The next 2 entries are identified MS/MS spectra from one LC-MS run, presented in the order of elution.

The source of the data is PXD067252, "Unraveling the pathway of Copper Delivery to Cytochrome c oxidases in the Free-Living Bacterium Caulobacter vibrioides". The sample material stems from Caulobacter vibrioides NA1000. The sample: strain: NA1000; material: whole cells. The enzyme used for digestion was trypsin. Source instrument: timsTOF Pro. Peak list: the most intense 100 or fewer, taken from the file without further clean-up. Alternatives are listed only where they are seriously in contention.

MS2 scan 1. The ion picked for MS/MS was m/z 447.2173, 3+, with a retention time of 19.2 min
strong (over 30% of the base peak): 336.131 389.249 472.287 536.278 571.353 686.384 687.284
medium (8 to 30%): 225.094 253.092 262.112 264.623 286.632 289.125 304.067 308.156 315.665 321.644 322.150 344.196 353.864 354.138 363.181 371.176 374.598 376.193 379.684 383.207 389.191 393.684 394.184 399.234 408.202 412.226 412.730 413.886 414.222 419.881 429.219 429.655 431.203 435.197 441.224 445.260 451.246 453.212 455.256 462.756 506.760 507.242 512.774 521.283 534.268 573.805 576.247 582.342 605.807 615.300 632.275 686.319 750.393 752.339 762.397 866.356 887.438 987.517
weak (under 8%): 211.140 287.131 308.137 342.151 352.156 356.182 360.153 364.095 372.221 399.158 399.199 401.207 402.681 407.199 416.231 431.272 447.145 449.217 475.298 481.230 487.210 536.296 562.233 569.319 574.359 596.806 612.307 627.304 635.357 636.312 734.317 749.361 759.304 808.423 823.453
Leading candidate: ESHVHDVM(ox)ITR
Reliability: 99%
Backbone bonds with an ion: 7 of 10; Precursor neutral mass: 1338.630 Da
Explained peaks: 389.249 = y_3; 536.278 = y_4; 635.357 = y_5; 750.393 = y_6; 887.438 = y_7; 605.807 = y_10++; 354.138 = b_3; 453.212 = b_4; 402.681 = b_7++; 372.221 = y_3-NH3; 472.287 = y_4-CH4SO; 571.353 = y_5-CH4SO; 686.384 = y_6-CH4SO; 573.805 = y_10-CH4SO++; 596.806 = y_10-H2O++; 336.131 = b_3-H2O; 435.197 = b_4-H2O; 286.632 = b_5-H2O++; 687.284 = b_6-H2O; 393.684 = b_7-H2O++; 441.224 = p-H2O+++; 394.184 = b_7-H2O++ isotope

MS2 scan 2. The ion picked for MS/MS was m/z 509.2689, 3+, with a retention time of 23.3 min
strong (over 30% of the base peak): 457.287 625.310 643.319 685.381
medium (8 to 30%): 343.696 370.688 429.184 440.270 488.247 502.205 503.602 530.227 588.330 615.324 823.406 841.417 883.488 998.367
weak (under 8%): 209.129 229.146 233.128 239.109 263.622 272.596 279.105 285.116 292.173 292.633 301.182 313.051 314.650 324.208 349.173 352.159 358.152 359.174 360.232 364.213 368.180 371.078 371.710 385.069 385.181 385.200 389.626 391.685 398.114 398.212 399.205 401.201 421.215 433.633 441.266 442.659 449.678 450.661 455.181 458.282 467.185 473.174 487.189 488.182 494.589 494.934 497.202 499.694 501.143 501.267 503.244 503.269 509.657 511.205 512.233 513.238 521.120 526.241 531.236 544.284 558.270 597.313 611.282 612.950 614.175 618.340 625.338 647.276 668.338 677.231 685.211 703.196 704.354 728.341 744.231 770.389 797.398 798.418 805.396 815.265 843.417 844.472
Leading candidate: AYGHTIPTPMPGKR
Reliability: 99%
Backbone bonds with an ion: 8 of 13; Precursor neutral mass: 1524.785 Da
Explained peaks: 360.232 = y_3; 457.287 = y_4; 229.146 = y_4++; 588.330 = y_5; 685.381 = y_6; 883.488 = y_8; 429.184 = b_4; 530.227 = b_5; 643.319 = b_6; 370.688 = b_7++; 841.417 = b_8; 421.215 = b_8++; 440.270 = y_4-NH3; 385.200 = y_7-NH3++; 512.233 = b_5-H2O; 625.310 = b_6-H2O; 823.406 = b_8-H2O; 615.324 = a_6; 503.269 = p-H2O+++; 503.602 = p-NH3+++; 358.152 = int. YGH